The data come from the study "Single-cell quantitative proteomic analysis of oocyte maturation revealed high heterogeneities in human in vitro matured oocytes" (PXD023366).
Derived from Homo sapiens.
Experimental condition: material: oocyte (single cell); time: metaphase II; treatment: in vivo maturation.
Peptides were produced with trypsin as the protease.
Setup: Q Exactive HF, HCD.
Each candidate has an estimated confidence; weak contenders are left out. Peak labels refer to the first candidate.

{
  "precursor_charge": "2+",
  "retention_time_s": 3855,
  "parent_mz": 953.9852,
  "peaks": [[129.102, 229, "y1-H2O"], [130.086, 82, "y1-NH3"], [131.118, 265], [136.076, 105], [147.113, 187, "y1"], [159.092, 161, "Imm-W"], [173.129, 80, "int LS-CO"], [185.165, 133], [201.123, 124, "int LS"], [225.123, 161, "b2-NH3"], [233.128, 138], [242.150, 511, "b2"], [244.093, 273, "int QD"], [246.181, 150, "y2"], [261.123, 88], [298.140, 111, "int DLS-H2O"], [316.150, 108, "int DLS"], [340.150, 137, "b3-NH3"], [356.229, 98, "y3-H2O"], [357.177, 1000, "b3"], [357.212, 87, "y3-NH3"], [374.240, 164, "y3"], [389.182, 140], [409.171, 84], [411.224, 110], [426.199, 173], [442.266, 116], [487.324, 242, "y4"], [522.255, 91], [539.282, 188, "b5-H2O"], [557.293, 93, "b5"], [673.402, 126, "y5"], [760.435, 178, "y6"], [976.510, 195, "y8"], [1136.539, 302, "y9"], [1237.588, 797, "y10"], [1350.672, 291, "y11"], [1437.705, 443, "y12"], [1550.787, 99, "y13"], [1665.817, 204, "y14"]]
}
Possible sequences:
- LQDLSITC[Carbamidomethyl]SESWLQVK	99%
Formula: C83H135N21O28S
Theoretical neutral mass: 1905.9506 Da
Mass error: +2.7 ppm
Matched intensity: 83%
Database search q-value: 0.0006
Source protein: Oocyte-secreted protein 4A (OOSP4A, A0A2R8YFL7)
Taxon: Homo sapiens
Precursor neutral mass: 1905.956 Da